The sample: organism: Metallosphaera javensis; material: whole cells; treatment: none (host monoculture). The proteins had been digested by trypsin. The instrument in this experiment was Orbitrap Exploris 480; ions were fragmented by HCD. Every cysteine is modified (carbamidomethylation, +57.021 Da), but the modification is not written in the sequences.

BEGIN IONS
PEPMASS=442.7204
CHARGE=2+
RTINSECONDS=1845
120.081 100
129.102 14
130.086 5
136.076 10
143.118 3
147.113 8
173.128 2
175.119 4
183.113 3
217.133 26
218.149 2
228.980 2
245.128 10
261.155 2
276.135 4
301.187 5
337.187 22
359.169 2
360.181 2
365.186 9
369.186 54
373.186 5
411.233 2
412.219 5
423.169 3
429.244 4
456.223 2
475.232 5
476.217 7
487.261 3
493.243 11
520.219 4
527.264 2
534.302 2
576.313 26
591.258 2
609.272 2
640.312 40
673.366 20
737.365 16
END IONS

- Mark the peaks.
  147.113 (y1), 218.149 (y2), 365.186 (y3), 493.243 (y4), 640.312 (y5), 737.365 (y6), 369.186 (y6^2), 245.128 (b2), 129.102 (y1-18), 130.086 (y1-17), 301.187 (y3-64), 429.244 (y4-64), 475.232 (y4-18), 476.217 (y4-17), 576.313 (y5-64), 673.366 (y6-64), 337.187 (y6-64^2), 217.133 (a2), 276.135 (internal-FQ), 373.186 (internal-PFQ), 423.169 (internal-FQM(ox)), 520.219 (internal-PFQM(ox)), 591.258 (internal-PFQM(ox)A), 120.081 (imm F)

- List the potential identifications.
  FPFQM(ox)AK
Confidence: 99%
Runners-up: nothing close

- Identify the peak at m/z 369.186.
  The ion observed at m/z 369.186 is y6^2. It represents the last 6 residues (PFQMAK), charge 2+.

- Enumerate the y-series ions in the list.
  y1, y2, y3, y4, y5 and y6.